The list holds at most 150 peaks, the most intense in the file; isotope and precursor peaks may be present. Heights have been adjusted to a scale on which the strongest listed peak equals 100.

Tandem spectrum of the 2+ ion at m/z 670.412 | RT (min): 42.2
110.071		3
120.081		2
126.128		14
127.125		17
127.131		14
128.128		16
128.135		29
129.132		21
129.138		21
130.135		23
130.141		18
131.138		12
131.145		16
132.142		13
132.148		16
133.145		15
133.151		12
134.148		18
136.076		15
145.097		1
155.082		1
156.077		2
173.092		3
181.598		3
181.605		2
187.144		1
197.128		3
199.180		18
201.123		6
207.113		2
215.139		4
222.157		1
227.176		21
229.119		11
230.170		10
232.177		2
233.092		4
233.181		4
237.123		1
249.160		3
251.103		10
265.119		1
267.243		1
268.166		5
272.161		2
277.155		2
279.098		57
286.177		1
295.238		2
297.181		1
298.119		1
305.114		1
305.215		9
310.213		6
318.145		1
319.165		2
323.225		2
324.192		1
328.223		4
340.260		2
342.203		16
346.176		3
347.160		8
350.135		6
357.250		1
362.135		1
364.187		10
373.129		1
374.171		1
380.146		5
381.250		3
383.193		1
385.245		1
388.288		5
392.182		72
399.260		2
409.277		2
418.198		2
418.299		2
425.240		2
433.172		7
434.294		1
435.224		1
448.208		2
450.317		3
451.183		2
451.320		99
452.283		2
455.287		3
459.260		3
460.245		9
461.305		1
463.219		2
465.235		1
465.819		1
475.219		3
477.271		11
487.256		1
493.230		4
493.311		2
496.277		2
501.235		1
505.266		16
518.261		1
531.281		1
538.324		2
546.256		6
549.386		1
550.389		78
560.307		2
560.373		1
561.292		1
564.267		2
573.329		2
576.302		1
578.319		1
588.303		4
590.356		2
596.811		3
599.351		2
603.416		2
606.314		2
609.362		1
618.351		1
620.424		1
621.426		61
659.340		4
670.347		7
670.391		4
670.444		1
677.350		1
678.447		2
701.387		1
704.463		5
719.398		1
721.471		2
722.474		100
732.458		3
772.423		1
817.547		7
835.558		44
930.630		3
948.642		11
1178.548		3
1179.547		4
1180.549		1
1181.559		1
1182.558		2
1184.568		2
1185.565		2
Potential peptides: {"YDILLTAVK[TMTpro]": 0.99}
Modified residues: a TMTpro tag on K9 | Molecular formula: C57[13C]7H107N11[15N]2O17 | Theoretical neutral mass: 1338.8083 Da | Explained intensity: 82% | Backbone bonds with an ion: 7 of 8 | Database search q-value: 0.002 | Observed mass: 1338.809 Da
Ions assigned: y4 (722.47); y1 (451.32); y2 (550.39); b3 (392.18); y3 (621.43); b2 (279.10); y5 (835.56); tag reporter (128.14); tag reporter (130.14); tag reporter (129.13); tag reporter (129.14); internal-IL (227.18); tag reporter (130.14); tag reporter (134.15); internal-IL-CO (199.18); tag reporter (127.13); b4 (505.27); tag reporter (131.15); internal-DIL (342.20); tag reporter (132.15); tag reporter (128.13); imm. Y (136.08); tag reporter (133.15); tag reporter (127.13); tag reporter (126.13); tag reporter (132.14); tag reporter (131.14); tag reporter (133.15); y6 (948.64); a4 (477.27); internal-DI (229.12); a3 (364.19); a2 (251.10); tag ion (305.22); y5-H2O (817.55); internal-LLT-H2O (310.21); internal-DI-CO (201.12); y4-H2O (704.46); internal-LTA-H2O (268.17); internal-LLT (328.22); internal-LT (215.14); internal-DILL (455.29); internal-TA (173.09); internal-LT-H2O (197.13); y6-H2O (930.63); a5 (590.36); y5-H2O(2+) (409.28); internal-ILL (340.26); internal-TAV (272.16); internal-LLTA (399.26); y3-H2O (603.42); internal-LTA (286.18); b5 (618.35); internal-LT-CO (187.14); b6-H2O (701.39); internal-LTAV (385.25); b6 (719.40); y1-NH3 (434.29); internal-TA-CO (145.10); y6-H2O(2+) (465.82); b4-H2O (487.26); internal-TA-H2O (155.08); b3-H2O (374.17); b7-H2O (772.42)

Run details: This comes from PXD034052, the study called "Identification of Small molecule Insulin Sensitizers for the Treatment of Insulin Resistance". Organism of origin: Mus musculus. Protease used: trypsin. The peptide ions were fragmented by HCD; the mass spectrometer was Orbitrap Eclipse.